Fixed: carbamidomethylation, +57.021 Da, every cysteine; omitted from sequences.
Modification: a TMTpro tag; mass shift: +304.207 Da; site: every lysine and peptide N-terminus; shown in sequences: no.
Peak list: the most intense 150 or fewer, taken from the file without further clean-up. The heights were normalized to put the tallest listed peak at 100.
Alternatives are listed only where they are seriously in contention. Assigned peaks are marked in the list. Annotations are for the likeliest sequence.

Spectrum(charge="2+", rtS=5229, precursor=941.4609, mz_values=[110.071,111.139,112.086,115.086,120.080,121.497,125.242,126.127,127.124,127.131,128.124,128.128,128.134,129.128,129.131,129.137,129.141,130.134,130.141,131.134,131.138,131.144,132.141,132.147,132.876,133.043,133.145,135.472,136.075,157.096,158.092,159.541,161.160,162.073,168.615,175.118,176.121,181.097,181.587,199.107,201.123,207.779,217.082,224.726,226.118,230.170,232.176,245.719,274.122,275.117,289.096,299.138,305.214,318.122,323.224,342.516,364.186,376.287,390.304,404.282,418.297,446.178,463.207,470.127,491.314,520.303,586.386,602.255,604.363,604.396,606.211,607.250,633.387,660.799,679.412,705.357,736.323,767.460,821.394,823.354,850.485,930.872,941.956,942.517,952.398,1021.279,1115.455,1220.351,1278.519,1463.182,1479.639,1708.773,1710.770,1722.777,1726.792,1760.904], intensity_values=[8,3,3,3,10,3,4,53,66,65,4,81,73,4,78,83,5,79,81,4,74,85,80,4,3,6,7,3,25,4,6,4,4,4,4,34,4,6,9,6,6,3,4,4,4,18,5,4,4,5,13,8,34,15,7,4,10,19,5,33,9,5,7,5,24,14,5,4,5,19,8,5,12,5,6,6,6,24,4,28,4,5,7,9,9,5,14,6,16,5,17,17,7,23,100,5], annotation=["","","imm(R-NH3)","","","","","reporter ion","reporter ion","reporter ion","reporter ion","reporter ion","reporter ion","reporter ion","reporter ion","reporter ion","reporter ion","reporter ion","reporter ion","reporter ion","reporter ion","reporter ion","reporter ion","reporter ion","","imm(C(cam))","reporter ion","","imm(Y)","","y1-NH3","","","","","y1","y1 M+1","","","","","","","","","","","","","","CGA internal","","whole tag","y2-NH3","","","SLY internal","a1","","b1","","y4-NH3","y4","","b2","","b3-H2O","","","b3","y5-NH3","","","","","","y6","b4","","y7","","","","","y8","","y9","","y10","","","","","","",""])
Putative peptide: VSLYYESLCGACR
Estimated probability: 99%
Modifications: only the fixed ones
Molecular formula: C75[13C]7H129N19[15N]2O25S2
Monoisotopic mass: 1880.9085 Da
Precursor error: -0.7 ppm
Intensity explained: 75%
Cleavages seen: 9 of 12
Protein match: Gamma-interferon-inducible lysosomal thiol reductase (Ifi30, Q9ESY9)
Taxon: Mus musculus
Order not shown by the fragments: L8-C9, G10-C12

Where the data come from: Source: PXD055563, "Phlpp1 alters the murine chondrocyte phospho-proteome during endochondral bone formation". Origin (species): Mus musculus. Recorded for this sample: material: chondrocytes; extract: total protein (unenriched); fraction: 10. Proteins were subjected to digestion with trypsin. Acquisition instrument: Orbitrap Fusion Lumos.